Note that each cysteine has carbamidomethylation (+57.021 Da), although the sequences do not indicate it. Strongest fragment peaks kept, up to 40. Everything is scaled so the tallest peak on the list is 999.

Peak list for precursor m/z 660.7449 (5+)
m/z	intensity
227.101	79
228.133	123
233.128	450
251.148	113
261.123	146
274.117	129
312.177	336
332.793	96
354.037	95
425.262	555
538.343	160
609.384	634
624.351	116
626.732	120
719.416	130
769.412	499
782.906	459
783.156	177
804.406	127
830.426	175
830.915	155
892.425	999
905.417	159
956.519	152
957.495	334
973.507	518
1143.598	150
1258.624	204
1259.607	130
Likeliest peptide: TAPYKNVNIQNFHISWKDGLGFCALIHR [90%]
Mass error: +1.8 ppm; Bond coverage: 11 of 27; Protein: Alpha-actinin-1 (ACTN1, P12814); Location: 158-185; Stretches of unproven order: T1-Y4, K5-I14, S15-W16, G19-L20, G21-F22, H27-R28
Peak identities: 609.384 is y5, 425.262 is y3, 973.507 is y8, 769.412 is y6, 233.128 is int PY-CO, 312.177 is y2, 957.495 is b16^2, 1258.624 is y11, 830.426 is y14^2, 538.343 is y4, 956.519 is y24^3, 1143.598 is y10, 261.123 is int PY, 274.117 is int SW, 228.133 is int NI, 251.148 is int HI

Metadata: The sample analysed here came from Homo sapiens. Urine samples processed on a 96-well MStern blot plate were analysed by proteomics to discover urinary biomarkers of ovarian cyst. Experimental condition: material: urine; method: MStern blot, Q Exactive, 75 min gradient, DDA. The peptides come from proteins digested with trypsin. The method of fragmentation was HCD.